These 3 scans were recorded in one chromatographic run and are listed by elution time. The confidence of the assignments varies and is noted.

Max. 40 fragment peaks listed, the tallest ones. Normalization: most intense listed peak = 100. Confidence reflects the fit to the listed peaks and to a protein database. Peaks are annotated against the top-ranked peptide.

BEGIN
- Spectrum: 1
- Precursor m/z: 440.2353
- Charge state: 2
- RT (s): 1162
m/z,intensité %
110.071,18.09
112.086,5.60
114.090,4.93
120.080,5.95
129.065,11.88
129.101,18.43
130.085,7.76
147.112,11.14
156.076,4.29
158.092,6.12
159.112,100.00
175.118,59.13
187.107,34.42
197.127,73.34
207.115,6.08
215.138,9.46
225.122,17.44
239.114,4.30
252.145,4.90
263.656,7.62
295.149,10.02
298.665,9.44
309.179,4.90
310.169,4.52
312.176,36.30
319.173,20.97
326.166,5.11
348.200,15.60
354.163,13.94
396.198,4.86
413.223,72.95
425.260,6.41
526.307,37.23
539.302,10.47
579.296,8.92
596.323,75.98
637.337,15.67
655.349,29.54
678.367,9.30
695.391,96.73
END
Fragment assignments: 413.22 = y3 | 175.12 = y1 | 526.31 = y4 | 312.18 = y2 | 319.17 = y5^2+ | 110.07 = Imm-H | 225.12 = b2-H2O | 637.34 = y5 | 354.16 = b3 | 295.15 = y2-NH3 | 215.14 = a2 | 263.66 = y4^2+ | 158.09 = y1-NH3 | 112.09 = Imm-R-NH3 | 326.17 = a3 | 396.20 = y3-NH3 | 310.17 = y5-H2O^2+
Likeliest peptide: EIE(-18.01)LTHR
Confidence in the match: 0.55
Alternatives: E(-18.01)IELTHR (0.35)
The doubt is over which residue is modified.
From protein: U4/U6 small nuclear ribonucleoprotein Prp3 (PRPF3, O43395)

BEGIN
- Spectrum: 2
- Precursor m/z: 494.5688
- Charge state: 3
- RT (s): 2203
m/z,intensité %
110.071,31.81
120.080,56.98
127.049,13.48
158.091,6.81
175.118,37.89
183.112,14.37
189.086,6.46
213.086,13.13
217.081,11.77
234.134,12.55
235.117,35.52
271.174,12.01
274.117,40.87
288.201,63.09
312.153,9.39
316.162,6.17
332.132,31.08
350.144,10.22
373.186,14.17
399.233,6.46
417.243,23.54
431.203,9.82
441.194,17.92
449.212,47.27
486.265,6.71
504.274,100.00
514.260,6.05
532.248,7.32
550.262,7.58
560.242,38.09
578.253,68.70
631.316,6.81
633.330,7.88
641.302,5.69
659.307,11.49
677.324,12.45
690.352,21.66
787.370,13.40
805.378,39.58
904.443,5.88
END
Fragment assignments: none made
Likeliest peptide: unidentified

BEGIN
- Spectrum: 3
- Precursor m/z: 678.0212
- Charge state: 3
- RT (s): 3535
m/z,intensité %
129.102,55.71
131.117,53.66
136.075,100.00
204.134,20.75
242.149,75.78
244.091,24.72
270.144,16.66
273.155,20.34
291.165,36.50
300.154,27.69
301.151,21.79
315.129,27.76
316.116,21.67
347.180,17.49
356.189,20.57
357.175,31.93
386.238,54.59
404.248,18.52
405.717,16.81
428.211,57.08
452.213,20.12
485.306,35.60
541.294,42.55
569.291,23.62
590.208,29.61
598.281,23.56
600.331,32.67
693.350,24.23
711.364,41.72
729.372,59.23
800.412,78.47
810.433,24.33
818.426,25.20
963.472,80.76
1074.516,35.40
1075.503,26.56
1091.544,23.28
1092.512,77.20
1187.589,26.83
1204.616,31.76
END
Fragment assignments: none made
Likeliest peptide: no reliable match

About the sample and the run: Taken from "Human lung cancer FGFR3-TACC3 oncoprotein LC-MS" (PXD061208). The sample originates from Homo sapiens. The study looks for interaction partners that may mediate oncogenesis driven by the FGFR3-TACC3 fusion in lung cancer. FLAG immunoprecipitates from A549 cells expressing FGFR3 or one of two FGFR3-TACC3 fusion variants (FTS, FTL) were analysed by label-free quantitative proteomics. RIPA lysis, anti-FLAG M2 bead immunoprecipitation, FASP trypsin digestion; nanoLC (C18, 60 min gradient) on Orbitrap Exploris 480 with FAIMS (-40/-60 V), DDA HCD, label-free. Sample details: strain: A549; material: cell lysate immunoprecipitate; extract: anti-FLAG immunoprecipitation. Enzymatic digestion was performed using trypsin. Instrument = Orbitrap Exploris 480; fragmentation = HCD.